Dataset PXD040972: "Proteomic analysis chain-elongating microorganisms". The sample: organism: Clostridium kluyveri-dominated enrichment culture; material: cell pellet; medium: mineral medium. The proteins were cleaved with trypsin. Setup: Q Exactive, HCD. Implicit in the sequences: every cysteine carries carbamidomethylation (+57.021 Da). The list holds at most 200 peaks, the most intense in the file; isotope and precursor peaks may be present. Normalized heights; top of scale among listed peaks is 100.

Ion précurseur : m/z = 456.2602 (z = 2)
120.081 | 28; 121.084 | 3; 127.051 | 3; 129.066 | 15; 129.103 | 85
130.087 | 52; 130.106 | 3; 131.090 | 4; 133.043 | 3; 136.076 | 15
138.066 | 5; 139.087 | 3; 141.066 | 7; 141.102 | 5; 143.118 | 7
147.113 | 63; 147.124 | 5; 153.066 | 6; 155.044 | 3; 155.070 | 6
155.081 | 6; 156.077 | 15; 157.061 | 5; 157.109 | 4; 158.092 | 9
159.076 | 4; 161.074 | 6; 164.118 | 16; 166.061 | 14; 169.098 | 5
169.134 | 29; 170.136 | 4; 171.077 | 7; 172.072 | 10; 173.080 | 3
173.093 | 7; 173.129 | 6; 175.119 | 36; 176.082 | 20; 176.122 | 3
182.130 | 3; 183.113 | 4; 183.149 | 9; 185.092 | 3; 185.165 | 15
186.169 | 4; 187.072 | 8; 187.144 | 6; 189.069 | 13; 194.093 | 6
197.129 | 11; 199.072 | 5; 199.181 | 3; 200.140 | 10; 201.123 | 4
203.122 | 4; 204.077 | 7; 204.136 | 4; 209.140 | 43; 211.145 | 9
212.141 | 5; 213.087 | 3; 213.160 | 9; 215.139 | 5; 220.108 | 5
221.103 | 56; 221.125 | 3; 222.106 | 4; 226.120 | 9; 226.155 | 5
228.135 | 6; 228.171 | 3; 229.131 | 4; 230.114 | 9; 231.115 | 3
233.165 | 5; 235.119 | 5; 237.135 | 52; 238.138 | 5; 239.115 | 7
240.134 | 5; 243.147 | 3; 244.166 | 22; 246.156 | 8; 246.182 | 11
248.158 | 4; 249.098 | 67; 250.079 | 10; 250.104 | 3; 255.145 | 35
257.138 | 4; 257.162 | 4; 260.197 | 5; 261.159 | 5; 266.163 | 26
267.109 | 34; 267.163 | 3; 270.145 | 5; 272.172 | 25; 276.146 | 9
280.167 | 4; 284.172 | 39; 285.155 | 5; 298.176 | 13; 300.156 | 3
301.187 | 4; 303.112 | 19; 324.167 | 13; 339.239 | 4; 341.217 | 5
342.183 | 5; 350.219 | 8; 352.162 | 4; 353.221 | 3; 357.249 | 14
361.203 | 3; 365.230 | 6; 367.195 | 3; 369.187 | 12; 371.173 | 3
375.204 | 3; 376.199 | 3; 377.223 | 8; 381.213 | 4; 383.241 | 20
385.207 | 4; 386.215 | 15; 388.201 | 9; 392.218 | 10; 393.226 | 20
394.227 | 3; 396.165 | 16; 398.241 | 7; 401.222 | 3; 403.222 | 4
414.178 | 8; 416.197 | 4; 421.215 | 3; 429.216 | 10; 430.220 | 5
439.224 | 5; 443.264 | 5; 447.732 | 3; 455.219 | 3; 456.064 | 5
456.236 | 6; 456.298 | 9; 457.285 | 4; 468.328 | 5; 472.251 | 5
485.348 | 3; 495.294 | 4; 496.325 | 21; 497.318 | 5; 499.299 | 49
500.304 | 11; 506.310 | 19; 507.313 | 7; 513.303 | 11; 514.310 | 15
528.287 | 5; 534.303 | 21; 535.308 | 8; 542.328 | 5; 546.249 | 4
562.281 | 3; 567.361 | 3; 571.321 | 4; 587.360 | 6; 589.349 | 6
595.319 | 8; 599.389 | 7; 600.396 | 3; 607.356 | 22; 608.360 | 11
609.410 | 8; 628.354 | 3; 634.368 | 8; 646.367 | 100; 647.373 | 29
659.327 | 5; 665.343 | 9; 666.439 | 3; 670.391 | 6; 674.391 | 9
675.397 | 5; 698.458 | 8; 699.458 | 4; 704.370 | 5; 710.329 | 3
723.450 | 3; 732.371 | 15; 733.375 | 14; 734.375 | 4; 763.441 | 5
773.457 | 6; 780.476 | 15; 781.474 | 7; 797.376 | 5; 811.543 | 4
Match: MGNIIVHK
Certainty: 0.99
Not ruled out: none
Elemental formula: C40H70N12O10S
Theoretical neutral mass: 910.5059 Da
Error: -0.0 ppm
Cleavages seen: 7 of 7
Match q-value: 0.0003
Neutral mass: 910.506 Da
Order taken from the database: none
Assigned peaks: y1-H2O (129.103), y1-NH3 (130.087), y1-H2O iso1 (130.106), y1-NH3 iso1 (131.090), y1 (147.113), a2 (161.074), b2 (189.069), y2-H2O (266.163), y2 (284.172), b3 (303.112), y3-H2O (365.230), y3 (383.241), a4 (388.201), b4 (416.197), y4 (496.325), y5 (609.410), b6 (628.354), y6 (723.450), y7-NH3 (763.441), y7 (780.476), y7 iso1 (781.474)